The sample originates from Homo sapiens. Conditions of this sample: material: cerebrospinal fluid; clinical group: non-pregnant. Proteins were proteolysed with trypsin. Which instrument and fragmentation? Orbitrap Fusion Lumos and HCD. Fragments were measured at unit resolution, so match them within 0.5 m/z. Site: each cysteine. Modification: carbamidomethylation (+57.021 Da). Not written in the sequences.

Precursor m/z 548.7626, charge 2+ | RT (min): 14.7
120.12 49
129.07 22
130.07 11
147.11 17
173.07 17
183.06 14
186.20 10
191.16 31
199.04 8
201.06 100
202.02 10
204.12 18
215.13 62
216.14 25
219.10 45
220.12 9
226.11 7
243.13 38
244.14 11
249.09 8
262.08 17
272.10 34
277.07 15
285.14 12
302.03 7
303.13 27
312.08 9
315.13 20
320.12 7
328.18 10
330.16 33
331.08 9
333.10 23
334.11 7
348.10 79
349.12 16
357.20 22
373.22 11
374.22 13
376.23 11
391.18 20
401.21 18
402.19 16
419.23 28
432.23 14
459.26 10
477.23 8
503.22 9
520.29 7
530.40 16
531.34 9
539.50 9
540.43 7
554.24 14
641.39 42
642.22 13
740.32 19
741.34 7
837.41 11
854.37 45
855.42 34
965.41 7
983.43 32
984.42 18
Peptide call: IENVSYQ(deam)DK [99%]
Mods: deamidation on Q7
Precursor error: +2.0 ppm
Backbone bonds with an ion: 8 of 8
Species: Homo sapiens
Observed mass: 1095.511 Da
Residues the ladder does not order: none
Explained peaks:
120.12 49 none
129.07 22 y1-H2O
130.07 11 none
147.11 17 y1
173.07 17 none
183.06 14 none
186.20 10 none
191.16 31 none
199.04 8 none
201.06 100 none
202.02 10 none
204.12 18 none
215.13 62 a2
216.14 25 none
219.10 45 none
220.12 9 none
226.11 7 b2-NH3
243.13 38 b2
244.14 11 none
249.09 8 none
262.08 17 y2
272.10 34 none
277.07 15 none
285.14 12 none
302.03 7 none
303.13 27 none
312.08 9 none
315.13 20 none
320.12 7 none
328.18 10 none
330.16 33 none
331.08 9 none
333.10 23 none
334.11 7 none
348.10 79 none
349.12 16 none
357.20 22 b3
373.22 11 y3-H2O
374.22 13 none
376.23 11 none
391.18 20 y3
401.21 18 none
402.19 16 none
419.23 28 none
432.23 14 none
459.26 10 none
477.23 8 none
503.22 9 none
520.29 7 none
530.40 16 none
531.34 9 none
539.50 9 none
540.43 7 none
554.24 14 y4
641.39 42 y5
642.22 13 y5 M+1
740.32 19 y6
741.34 7 y6 M+1
837.41 11 y7-NH3
854.37 45 y7
855.42 34 none
965.41 7 y8-H2O
983.43 32 y8
984.42 18 y8 M+1